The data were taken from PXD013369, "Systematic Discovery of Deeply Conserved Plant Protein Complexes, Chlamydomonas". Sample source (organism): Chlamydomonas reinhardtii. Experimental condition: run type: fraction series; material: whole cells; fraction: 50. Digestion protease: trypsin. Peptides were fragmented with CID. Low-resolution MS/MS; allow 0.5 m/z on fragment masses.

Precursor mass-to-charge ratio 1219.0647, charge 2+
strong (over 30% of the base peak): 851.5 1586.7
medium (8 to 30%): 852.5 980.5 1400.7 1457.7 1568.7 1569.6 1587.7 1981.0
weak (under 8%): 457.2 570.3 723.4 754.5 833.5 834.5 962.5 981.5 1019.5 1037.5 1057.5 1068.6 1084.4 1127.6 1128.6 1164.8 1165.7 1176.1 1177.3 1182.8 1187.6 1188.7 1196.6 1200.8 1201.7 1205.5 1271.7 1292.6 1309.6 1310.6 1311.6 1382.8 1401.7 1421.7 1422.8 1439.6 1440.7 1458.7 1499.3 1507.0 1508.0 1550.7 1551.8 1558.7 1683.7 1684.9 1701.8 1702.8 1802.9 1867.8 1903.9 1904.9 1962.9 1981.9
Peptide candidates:
#1 SVEAFTTDEGWSFEPPSIFYK, 0.99
Mods: none
Formula: C115H157N23O36
Calculated monoisotopic mass: 2436.1162 Da
Intensity explained: 74%
Neutral mass: 2436.115 Da
Peak assignments:
y3+ 457.2
y4+ 570.3
y6+ 754.5
y7+ 851.5
y7+ 13C 852.5
y8+ or b9+ 980.5
b10-H2O+ 1019.5
b10+ 1037.5
y9+ 1127.6
y9+ 13C 1128.6
y10-H2O+ 1196.6
b11-H2O+ 1205.5
b12-H2O+ 1292.6
b12+ 1310.6
b12+ 13C 1311.6
y11-H2O+ 1382.8
y11+ 1400.7
y11+ 13C 1401.7
b13-H2O+ 1439.6
y12+ 1457.7
y12+ 13C 1458.7
b14-H2O+ 1568.7
b14-H2O+ 13C 1569.6
y13+ or b14+ 1586.7
y14+ 1701.8
y14+ 13C 1702.8
y15+ 1802.9
b17+ 1867.8
y16+ 1903.9
y16+ 13C 1904.9
b18-H2O+ 1962.9
b18+ 1981.0
b18+ 13C 1981.9